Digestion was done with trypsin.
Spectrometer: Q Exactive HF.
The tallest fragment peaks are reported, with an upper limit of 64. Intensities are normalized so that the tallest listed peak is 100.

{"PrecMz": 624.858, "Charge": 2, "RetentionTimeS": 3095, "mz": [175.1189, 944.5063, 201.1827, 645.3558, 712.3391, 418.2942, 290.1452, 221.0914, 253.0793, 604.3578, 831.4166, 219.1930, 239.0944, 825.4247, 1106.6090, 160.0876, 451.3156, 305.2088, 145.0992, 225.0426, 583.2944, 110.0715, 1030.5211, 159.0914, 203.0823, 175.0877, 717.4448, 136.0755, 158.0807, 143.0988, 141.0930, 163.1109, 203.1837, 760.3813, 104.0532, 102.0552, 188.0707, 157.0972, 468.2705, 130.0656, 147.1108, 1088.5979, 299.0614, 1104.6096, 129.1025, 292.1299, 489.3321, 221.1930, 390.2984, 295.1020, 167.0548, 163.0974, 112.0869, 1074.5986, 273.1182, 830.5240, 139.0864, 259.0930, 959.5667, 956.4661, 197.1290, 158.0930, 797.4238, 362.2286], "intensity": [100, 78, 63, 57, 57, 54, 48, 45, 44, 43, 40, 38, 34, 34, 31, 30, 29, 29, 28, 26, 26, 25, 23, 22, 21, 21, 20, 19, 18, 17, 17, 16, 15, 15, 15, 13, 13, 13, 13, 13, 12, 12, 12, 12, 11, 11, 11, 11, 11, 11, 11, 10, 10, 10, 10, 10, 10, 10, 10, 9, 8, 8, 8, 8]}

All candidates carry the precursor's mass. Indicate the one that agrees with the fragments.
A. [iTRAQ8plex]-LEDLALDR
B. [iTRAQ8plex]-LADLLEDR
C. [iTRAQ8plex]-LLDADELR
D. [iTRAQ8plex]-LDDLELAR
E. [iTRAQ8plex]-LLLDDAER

B: [iTRAQ8plex]-LADLLEDR. Number of matched b and y ions: 6 for A, 12 for B, 5 for C, 4 for D and 4 for E.

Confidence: 0.99
Marked peaks: imm(E) = 102.0552; imm(R-NH3) = 112.0869; y1-NH3 = 158.0930; y1 = 175.1189; y2-NH3 = 273.1182; y2 = 290.1452; a1 = 390.2984; b1 = 418.2942; b2 = 489.3321; b3 = 604.3578; y5 = 645.3558; b4 = 717.4448; y6 = 760.3813; b5 = 830.5240; y7 = 831.4166; b6 = 959.5667; b7 = 1074.5986